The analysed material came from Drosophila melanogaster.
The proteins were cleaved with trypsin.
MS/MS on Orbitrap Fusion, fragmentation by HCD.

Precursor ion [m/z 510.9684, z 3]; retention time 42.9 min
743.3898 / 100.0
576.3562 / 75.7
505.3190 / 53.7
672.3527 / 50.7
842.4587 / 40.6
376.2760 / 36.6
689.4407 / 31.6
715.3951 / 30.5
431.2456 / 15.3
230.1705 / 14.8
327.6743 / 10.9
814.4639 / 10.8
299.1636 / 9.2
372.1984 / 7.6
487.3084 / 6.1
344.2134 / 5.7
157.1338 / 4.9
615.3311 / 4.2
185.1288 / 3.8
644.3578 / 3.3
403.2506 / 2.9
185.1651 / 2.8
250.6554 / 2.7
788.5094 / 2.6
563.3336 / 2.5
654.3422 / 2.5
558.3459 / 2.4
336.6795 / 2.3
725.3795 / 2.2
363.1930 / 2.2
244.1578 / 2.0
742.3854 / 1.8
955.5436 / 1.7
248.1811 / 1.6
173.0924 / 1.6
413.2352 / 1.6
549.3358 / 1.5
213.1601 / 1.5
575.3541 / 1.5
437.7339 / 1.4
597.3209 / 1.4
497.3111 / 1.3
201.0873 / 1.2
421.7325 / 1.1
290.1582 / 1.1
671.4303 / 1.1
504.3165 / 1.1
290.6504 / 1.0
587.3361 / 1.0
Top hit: (tmt)-NSPSGAVLAEK(tmt)
Conf.: 99%
Modified residues: a TMT 6/10/11-plex tag on the N-terminus and a TMT 6/10/11-plex tag on K11
Formula: C61[13C]8H117N15[15N]2O21
Theoretical neutral mass: 1529.8819 Da
Intensity explained: 91%
Bonds covered: 9 of 10
From protein: Proton-coupled zinc antiporter SLC30A9, mitochondrial (ZnT49B, A1Z935)
Precursor neutral mass: 1529.883 Da
Order not shown by the fragments: P3-S4
Peak annotations: b6 = 743.3898, y3 = 576.3562, y2 = 505.3190, b5 = 672.3527, b7 = 842.4587, y1 = 376.2760, y4 = 689.4407, a6 = 715.3951, b2 = 431.2456, cleaved tag = 230.1705, a7 = 814.4639, y2-18 = 487.3084, b1 = 344.2134, int(LA-28) = 157.1338, b4 = 615.3311, int(LA) = 185.1288, a5 = 644.3578, a2 = 403.2506, int(VL-28) = 185.1651, y5 = 788.5094, b5-18 = 654.3422, y3-18 = 558.3459, b6-18 = 725.3795, y2-18^2 = 244.1578, b8 = 955.5436, int(AE-28) = 173.0924, b2-18 = 413.2352, int(VL) = 213.1601, b4-18 = 597.3209, int(AE) = 201.0873, y4-18 = 671.4303, a4 = 587.3361